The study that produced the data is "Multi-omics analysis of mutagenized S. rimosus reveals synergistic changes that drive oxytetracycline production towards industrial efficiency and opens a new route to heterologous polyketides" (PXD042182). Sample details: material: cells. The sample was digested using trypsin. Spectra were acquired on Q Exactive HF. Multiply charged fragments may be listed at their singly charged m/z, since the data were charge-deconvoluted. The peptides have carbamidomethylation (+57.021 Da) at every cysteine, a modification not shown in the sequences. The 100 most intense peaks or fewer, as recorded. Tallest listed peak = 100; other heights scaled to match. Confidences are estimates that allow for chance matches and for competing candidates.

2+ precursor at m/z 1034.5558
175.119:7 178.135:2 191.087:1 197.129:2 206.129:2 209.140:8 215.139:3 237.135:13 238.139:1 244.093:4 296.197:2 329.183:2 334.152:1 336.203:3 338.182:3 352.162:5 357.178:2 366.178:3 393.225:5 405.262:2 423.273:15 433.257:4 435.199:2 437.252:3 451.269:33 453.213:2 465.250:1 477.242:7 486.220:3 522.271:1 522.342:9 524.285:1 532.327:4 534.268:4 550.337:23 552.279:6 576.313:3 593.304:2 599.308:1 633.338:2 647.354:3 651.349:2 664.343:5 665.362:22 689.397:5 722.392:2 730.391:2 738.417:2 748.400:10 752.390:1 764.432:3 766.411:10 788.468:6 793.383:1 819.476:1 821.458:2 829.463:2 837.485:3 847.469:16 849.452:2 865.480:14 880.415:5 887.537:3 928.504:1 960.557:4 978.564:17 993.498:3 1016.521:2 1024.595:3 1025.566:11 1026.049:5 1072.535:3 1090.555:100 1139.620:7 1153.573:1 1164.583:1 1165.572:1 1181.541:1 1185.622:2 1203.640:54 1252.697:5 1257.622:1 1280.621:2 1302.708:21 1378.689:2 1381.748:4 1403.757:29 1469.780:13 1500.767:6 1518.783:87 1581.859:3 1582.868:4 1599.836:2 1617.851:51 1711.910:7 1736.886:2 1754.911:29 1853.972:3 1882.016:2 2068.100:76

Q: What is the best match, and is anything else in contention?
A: LTVHVDTVLPLSEAAEAFR - firm, 99%

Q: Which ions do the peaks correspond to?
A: 175.119: y1; 393.225: y3; 522.271: y4; 593.304: y5; 664.343: y6; 793.383: y7; 880.415: y8; 993.498: y9; 1090.555: y10; 1203.640: y11; 1302.708: y12; 1403.757: y13; 1518.783: y14; 1617.851: y15; 1754.911: y16; 1853.972: y17; 215.139: b2; 451.269: b4; 550.337: b5; 665.362: b6; 766.411: b7; 865.480: b8; 978.564: b9; 738.417: b14^2; 1072.535: y10-H2O; 1185.622: y11-H2O; 1500.767: y14-H2O; 1599.836: y15-H2O; 1736.886: y16-H2O; 197.129: b2-H2O; 296.197: b3-H2O; 433.257: b4-H2O; 532.327: b5-H2O; 647.354: b6-H2O; 748.400: b7-H2O; 847.469: b8-H2O; 960.557: b9-H2O; 423.273: a4; 522.342: a5; 837.485: a8; 1026.049: precursor-NH3^2; 2068.100: precursor; 209.140: internal-VH-CO; 237.135: internal-VH; 336.203: internal-VHV; 338.182: internal-TVH; 352.162: internal-HVD; 437.252: internal-TVHV; 453.213: internal-HVDT; 238.139: internal-VH 13C

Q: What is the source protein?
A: Zinc-type alcohol dehydrogenase-like protein (SRIMR7_07040, A0ABY3YWW4), residues 273 to 291.

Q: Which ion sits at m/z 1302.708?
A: The ion y12 gives the peak at m/z 1302.708; it corresponds to the last 12 residues (VLPLSEAAEAFR), charge 1+.

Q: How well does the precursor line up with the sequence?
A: -1.5 ppm, based on a calculated m/z of 1034.5573.

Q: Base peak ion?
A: That peak, m/z 1090.555, is y10: the last 10 residues (PLSEAAEAFR), charge 1+.